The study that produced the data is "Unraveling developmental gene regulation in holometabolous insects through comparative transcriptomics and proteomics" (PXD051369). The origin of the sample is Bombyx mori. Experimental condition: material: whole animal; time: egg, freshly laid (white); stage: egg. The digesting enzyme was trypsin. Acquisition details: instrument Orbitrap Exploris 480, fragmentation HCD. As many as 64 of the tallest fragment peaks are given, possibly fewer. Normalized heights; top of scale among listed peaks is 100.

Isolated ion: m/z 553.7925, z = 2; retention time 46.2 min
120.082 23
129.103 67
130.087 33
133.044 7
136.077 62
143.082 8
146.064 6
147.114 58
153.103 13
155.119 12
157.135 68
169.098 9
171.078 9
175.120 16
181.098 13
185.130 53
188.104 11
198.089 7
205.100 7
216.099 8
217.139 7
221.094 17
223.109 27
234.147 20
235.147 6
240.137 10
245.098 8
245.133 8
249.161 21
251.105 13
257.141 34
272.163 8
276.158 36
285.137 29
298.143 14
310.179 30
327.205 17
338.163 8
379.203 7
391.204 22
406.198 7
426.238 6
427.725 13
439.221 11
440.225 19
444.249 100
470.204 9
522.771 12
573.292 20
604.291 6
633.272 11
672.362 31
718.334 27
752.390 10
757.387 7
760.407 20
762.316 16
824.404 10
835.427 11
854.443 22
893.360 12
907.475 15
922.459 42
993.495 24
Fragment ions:
ion	m/z
y1-H2O	129.10
y1-NH3	130.09
immonium Y	136.08
y1	147.11
a2	157.14
int PA	169.10
b2	185.13
int SY-CO	223.11
int SY	251.11
b3	272.16
y2	276.16
int EPA	298.14
y4-H2O	426.24
y4	444.25
y5	573.29
y6	672.36
y7	835.43
y8	922.46
y9	993.50
Hits:
* IASYVEPAEK, firm
PTMs: none | Molecular formula: C50H79N11O17 | Theoretical neutral mass: 1105.5655 Da | Share of listed intensity explained: 53% | Backbone bonds with an ion: 8 of 9 | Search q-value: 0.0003 | Source protein: Heat shock protein 70-14 (Hsp70-14, H9JAM9) | Location: 306-315 | Residues whose order the peaks leave open: P7-A8
Probably co-isolated: HFATFNPM[Oxidation]K, 2+, precursor 554.77. Ions: b2 285.14, y3 391.20, b5 604.29, b6 718.33, y7 824.40